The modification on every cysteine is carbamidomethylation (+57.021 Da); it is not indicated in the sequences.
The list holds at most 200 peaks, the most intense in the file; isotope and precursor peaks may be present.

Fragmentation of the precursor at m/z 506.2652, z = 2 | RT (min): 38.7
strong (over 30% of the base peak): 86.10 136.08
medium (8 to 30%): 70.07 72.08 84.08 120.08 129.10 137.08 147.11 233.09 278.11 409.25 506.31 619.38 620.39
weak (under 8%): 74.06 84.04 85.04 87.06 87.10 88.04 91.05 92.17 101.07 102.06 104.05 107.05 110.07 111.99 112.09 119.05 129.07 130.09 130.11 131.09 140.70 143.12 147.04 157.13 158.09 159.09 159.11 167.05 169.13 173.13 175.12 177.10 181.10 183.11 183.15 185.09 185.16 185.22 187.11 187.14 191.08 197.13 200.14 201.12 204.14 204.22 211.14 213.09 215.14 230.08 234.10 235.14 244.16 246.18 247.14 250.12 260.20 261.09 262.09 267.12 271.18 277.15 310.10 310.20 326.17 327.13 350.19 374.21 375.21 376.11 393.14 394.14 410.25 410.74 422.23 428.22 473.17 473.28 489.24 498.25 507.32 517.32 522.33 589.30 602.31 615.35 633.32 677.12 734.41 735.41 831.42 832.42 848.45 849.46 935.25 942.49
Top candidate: YNDPIYVK
Reliability: 99%
Other candidates: none found
Molecular formula: C48H70N10O14
Precursor error: +8.4 ppm
Share of listed intensity explained: 68%
Bond coverage: 7 of 7
Residues the ladder does not order: none
Annotation: y1 (147.11) | y2 (246.18) | y3 (409.25) | y4 (522.33) | y5 (619.38) | y5^2 (310.20) | y6 (734.41) | y7 (848.45) | b2 (278.11) | b3 (393.14) | y1-H2O (129.10) | y1-NH3 (130.09) | y7-NH3 (831.42) | b2-NH3 (261.09) | b3-NH3 (376.11) | b4-NH3 (473.17) | a2 (250.12) | int(PI-CO) (183.15) | int(DP-CO) (185.09) | int(PI) (211.14) | int(DP) (213.09) | int(ND) (230.08) | int(IY) (277.15) | int(DPI) (326.17) | int(PIY) (374.21) | int(PIYV) (473.28) | int(DPIY) (489.24) | P immonium (70.07) | V immonium (72.08) | K-NH3 immonium (84.08) | L/I immonium (86.10) | N immonium (87.06) | D immonium (88.04) | Y immonium (136.08) | L/I immonium M+1 (87.10) | y1-H2O M+1 (130.11) | y1-NH3 M+1 (131.09) | Y immonium M+1 (137.08) | b2-NH3 M+1 (262.09) | int(PIY) M+1 (375.21) | b3 M+1 (394.14) | y3 M+1 (410.25) | y5 M+1 (620.39) | y6 M+1 (735.41) | y7 M+1 (849.46)

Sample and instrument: Sample from Mus musculus. The study tests a simple gas-curtain device (NanoBlow) that keeps contaminant ions out of the mass spectrometer inlet during nanoLC-MS. A mouse brain tryptic digest was injected repeatedly at two peptide loads to follow contaminant build-up and peptide identifications over many injections. Conditions of this sample: material: brain tryptic digest; dose: 100 ng peptide injected. The protease here was trypsin. Run on Q Exactive, fragmented with HCD.